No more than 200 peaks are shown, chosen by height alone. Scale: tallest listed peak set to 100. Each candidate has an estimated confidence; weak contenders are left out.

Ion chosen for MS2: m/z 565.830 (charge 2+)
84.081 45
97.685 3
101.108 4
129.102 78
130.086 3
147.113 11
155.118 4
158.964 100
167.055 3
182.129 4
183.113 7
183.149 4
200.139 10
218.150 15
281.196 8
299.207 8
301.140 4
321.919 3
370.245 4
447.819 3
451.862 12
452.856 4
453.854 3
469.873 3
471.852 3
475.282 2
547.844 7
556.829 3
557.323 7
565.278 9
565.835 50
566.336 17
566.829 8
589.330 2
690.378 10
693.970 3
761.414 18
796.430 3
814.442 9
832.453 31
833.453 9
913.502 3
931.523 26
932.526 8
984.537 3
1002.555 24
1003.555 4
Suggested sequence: KAVAATNGTVAK
Probability correct: 99%
Modified residues: none; Chemical formula: C48H87N15O16; Calculated monoisotopic mass: 1129.6455 Da; Order not fixed by the main ion series: G8-T9
Marked peaks: imm K-NH3 = 84.081 | a1+ = 101.108 | y1-H2O+ = 129.102 | y1-NH3+ = 130.086 | y1+ = 147.113 | b2-H2O+ = 182.129 | b2-NH3+ = 183.113 | b2+ = 200.139 | y2+ = 218.150 | b3-H2O+ = 281.196 | b3+ = 299.207 | b4+ = 370.245 | y5+ = 475.282 | p-H2O++ = 556.829 | y6+ = 589.330 | y7+ = 690.378 | y8+ = 761.414 | b9-H2O+ = 796.430 | b9+ = 814.442 | y9+ = 832.453 | y9+ iso1 = 833.453 | b10+ = 913.502 | y10+ = 931.523 | y10+ iso1 = 932.526 | b11+ = 984.537 | y11+ = 1002.555 | y11+ iso1 = 1003.555

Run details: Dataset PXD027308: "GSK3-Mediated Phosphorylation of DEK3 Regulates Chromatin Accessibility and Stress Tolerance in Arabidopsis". Sample organism: Arabidopsis thaliana. 10-day-old seedlings formaldehyde cross-linked; nuclei isolated, chromatin sonicated; anti-GFP immunoprecipitation; glycine elution, trypsin digestion; nanoLC (UltiMate 3000, 2 h gradient) on Q Exactive. Recorded for this sample: material: seedling nuclei; time: 10 days old; genotype: DEK3 T313D-GFP (phospho-mimic); treatment: GFP immunoprecipitation; extract: anti-GFP pull-down of cross-linked nuclear extract. Protease used: trypsin. Acquisition: HCD on Q Exactive.